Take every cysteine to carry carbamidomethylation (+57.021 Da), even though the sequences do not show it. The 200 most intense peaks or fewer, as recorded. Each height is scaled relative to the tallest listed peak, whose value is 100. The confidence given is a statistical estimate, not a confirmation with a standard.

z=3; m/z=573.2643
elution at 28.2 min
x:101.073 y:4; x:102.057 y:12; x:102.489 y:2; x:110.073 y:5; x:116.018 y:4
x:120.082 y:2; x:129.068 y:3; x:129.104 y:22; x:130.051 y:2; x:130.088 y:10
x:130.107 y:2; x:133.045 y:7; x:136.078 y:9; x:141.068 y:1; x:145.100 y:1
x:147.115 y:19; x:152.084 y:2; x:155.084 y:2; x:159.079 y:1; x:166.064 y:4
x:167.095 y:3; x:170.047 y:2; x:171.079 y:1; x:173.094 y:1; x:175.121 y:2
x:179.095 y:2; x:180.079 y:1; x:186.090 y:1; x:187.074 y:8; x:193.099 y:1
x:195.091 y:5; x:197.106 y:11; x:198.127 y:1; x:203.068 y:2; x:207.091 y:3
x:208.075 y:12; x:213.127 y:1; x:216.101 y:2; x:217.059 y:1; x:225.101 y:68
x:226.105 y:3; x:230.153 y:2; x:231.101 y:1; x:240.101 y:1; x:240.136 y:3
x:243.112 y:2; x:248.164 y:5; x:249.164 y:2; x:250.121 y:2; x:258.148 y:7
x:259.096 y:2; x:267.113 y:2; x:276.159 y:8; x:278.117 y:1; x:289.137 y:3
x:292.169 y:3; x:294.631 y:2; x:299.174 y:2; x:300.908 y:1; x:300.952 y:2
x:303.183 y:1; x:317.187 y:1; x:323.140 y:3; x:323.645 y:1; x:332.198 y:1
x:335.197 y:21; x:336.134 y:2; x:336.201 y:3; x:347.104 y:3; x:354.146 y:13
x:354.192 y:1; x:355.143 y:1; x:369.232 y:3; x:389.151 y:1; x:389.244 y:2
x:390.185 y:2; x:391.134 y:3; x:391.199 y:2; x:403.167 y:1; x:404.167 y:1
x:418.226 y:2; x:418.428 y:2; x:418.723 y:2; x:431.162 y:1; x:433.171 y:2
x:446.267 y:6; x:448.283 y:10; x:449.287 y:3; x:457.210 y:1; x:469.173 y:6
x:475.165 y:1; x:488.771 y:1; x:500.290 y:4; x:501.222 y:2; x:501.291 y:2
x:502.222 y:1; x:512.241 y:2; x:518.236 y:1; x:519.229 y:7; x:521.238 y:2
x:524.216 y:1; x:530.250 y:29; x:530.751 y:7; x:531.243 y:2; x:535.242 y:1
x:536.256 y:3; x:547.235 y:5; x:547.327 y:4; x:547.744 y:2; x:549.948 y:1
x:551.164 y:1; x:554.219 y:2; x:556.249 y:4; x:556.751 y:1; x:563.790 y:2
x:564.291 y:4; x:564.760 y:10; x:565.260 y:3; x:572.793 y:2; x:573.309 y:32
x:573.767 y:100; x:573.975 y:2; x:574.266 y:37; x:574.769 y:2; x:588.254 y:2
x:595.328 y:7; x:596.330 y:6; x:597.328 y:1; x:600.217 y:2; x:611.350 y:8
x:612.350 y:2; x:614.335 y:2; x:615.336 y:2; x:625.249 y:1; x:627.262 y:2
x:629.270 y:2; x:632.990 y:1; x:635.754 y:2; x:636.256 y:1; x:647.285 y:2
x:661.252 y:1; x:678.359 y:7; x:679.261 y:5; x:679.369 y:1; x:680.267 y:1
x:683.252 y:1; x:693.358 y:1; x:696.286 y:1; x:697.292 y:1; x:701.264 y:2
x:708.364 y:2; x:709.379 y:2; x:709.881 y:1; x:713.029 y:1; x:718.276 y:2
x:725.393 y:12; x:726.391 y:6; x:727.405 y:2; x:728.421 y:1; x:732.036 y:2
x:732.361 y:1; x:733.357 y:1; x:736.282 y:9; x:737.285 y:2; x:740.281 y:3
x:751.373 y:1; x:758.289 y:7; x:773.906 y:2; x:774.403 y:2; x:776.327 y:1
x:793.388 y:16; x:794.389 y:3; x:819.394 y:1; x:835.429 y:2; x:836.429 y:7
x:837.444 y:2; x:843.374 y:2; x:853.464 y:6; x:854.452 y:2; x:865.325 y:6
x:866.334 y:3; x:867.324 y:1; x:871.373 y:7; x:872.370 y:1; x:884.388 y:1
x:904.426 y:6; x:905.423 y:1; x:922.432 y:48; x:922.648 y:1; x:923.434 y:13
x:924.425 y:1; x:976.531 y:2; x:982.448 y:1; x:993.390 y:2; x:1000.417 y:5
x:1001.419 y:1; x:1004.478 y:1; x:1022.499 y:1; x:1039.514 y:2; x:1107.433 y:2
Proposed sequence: KCTECGEQNYISTK (prob. 99%)
Modifications: only the fixed ones | Monoisotopic mass: 1716.7447 Da | Mass error: +15.3 ppm | Bond coverage: 12 of 13 | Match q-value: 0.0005 | Protein: Large ribosomal subunit protein bL33 (rpmG, A0A1D2L7K7) | Protein positions: 8-21 | Residues the ladder does not order: K1-C2
Fragment ions:
imm(Q)	101.073
imm(E)	102.057
y1-18	129.104
y1-17	130.088
y1-18 isotope	130.107
imm(C(cam))	133.045
imm(Y)	136.078
y1	147.115
y2-18	230.153
y2	248.164
b2	289.137
y3-18	317.187
y3	335.197
y3 isotope	336.201
internal ECG	347.104
y6-18^2	354.192
b3	390.185
internal CTE	391.134
internal NYI	391.199
y7-18^2	418.226
y7-17^2	418.723
b7^2	433.171
y4	448.283
y4 isotope	449.287
internal CGEQ	475.165
b4-18	501.222
b4	519.229
internal CTEC	551.164
b9^2	554.219
y5	611.350
y5 isotope	612.350
b10^2	635.754
b10^2 isotope	636.256
b5-18	661.252
b5	679.261
b5 isotope	680.267
y6-17	708.364
b6-18	718.276
y6	725.393
y6 isotope	726.391
b6	736.282
b6 isotope	737.285
y7-17	836.429
y7	853.464
b7	865.325
b7 isotope	866.334
b8	993.390
y9-17	1022.499
y9	1039.514
b9	1107.433

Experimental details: enzyme=trypsin. Run on Q Exactive HF-X, fragmented with HCD.